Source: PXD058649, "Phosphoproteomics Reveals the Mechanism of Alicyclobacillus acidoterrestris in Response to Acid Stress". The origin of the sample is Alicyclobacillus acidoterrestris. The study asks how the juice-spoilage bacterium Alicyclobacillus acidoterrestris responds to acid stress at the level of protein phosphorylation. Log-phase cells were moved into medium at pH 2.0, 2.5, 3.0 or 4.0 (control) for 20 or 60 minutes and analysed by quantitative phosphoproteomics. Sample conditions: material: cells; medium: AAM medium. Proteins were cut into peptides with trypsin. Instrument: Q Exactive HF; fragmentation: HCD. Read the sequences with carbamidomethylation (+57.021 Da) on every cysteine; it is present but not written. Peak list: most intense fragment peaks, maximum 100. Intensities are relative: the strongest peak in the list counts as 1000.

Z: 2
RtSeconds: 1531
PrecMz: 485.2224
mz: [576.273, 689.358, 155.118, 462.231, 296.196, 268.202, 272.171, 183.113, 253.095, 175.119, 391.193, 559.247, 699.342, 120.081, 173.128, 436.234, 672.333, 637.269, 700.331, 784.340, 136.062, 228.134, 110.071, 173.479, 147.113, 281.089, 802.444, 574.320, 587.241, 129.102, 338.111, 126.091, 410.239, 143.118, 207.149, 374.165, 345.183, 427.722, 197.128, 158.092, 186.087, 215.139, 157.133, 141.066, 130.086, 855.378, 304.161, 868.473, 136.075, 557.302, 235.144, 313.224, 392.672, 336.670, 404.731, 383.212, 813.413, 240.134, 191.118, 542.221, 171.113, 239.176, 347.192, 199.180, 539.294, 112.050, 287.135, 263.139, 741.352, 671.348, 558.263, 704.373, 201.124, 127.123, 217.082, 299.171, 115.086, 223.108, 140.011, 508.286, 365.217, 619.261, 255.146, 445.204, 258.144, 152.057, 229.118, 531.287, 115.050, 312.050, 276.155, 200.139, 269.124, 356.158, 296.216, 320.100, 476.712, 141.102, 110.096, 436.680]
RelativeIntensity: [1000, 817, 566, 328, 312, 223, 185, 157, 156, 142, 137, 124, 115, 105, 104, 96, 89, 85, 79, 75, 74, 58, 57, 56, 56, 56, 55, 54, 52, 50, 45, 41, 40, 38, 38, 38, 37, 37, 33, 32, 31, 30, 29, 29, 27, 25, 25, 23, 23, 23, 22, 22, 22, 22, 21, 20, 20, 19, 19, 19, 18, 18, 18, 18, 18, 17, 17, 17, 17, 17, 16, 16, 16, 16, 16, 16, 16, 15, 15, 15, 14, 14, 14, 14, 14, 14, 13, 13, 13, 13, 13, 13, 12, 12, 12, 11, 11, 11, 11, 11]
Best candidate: S[Phospho]ILNASER
P(correct): 99%
Close rivals: n/a
PTMs: phosphorylation on S1
Elemental formula: C36H65N12O17P
Calculated mass: 968.4328 Da
Mass error: -2.7 ppm
Protein: Acyl-CoA dehydrogenase family protein (K1I37_18430, T0CJG8)
Species: Alicyclobacillus acidoterrestris
Measured neutral mass: 968.430 Da
Peaks accounted for:
y5: 576.273
y6: 689.358
y4: 462.231
b3-H3PO4: 296.196
b2-H3PO4: 183.113
a2: 253.095
y1: 175.119
y3: 391.193
y5-NH3: 559.247
precursor-H3PO4 2+: 436.234
y6-NH3: 672.333
internal LN: 228.134
b2: 281.089
y7: 802.444
b4-H3PO4: 410.239
y3-NH3: 374.165
y6 2+: 345.183
y1-NH3: 158.092
internal NA: 186.087
y2: 304.161
y6-NH3 2+: 336.670
y2-NH3: 287.135
y6-H2O: 671.348
y5-H2O: 558.263
internal SE: 217.082
internal LNA: 299.171
y4-NH3 2+: 223.108
a1: 140.011
y4-NH3: 445.204
internal LN-CO: 200.139
precursor-NH3 2+: 476.712